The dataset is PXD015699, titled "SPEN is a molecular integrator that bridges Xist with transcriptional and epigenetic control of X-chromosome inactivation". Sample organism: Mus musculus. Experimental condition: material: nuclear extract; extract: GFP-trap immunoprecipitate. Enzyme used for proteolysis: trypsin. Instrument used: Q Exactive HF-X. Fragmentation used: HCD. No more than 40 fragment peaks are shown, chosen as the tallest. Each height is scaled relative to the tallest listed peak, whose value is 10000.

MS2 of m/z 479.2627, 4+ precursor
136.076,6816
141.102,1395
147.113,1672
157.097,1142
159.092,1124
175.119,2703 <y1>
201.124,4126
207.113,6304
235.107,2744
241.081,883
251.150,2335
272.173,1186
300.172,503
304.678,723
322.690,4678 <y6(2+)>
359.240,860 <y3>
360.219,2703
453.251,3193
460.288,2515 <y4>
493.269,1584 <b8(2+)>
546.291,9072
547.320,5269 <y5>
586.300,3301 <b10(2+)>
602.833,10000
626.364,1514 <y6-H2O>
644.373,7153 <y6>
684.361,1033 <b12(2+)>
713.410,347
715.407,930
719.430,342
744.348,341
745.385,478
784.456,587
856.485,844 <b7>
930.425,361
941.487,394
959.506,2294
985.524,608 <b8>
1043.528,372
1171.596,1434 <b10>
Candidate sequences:
1) KIRLESEEEGVPSTAIR: 0.99
Calculated mass: 1913.0218 Da; Intensity explained: 35%; Bonds covered: 8 of 16; Protein: Cyclin-dependent kinase 1 (Cdk1, P11440); Protein's organism: Mus musculus; Neutral mass: 1913.022 Da; Order not fixed by the main ion series: K1-E7, E9-G10, A15-I16